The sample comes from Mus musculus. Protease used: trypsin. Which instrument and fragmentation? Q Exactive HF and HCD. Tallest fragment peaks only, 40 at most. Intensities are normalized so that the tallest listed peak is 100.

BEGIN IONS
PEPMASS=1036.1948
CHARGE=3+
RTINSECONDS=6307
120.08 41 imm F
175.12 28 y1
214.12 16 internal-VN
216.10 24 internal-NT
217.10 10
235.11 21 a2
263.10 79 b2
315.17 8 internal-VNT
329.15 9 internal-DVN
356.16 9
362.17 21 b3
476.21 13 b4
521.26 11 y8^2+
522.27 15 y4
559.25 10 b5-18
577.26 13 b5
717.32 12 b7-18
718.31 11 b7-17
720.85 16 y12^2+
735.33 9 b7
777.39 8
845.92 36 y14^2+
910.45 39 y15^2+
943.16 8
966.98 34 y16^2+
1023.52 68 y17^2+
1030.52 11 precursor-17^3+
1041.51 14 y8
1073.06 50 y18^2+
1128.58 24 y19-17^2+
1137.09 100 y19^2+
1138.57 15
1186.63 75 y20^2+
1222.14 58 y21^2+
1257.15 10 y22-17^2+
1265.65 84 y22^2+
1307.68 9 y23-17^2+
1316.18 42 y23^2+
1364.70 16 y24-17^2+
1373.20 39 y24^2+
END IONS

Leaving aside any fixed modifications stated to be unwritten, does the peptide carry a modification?
No reportable modification.

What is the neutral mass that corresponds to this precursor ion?
Computed: 3105.563 Da. Method: (m/z − 1.00728) × 3.

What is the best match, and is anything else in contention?
#1 FDVNTSAVQVLIEHIGNLDRAYEFAER [0.98]

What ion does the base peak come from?
m/z 1137.09 corresponds to y19^2+, i.e. the last 19 residues (QVLIEHIGNLDRAYEFAER), charge 2+.